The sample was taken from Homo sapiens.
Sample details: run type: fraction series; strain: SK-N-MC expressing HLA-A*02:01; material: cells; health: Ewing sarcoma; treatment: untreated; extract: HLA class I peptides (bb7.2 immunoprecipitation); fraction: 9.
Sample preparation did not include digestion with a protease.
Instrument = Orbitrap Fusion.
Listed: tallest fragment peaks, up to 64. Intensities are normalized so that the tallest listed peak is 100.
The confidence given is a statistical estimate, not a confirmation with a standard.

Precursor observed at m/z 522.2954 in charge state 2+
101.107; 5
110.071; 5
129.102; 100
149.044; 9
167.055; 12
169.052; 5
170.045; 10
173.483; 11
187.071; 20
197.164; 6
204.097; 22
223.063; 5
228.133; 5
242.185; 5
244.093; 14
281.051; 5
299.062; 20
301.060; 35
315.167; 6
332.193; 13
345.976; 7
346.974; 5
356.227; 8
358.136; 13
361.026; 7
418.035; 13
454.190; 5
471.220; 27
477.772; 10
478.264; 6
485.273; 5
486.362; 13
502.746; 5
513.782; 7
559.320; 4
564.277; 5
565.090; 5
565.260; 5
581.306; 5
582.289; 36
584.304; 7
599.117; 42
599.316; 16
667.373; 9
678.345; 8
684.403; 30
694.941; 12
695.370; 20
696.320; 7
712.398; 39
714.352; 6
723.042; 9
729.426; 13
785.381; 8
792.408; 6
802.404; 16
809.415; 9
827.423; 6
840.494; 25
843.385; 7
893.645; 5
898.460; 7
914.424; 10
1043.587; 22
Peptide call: KLNENIKNA
Confidence: high, 99%
Mods: none
Chemical formula: C44H78N14O15
Precursor neutral mass: 1042.576 Da
Explained peaks:
ion	m/z
y2 +NA	204.097
y3 +K	332.193
y5 +NI	559.320
y7 +NE	802.404
b2 +KL	242.185
b3 +N	356.227
b4 +E	485.273
b5 +N	599.316
b6 +I	712.398
b7 +K	840.494
b8 2+ +N	477.772
y2-NH3	187.071
y3-NH3	315.167
y7-NH3	785.381
y8-NH3	898.460
b5-H2O	581.306
b5-NH3	582.289
b6-NH3	695.370
a1	101.107
a6	684.403
prec-NH3 2+	513.782
prec	1043.587
internal NEN	358.136
internal LNEN	471.220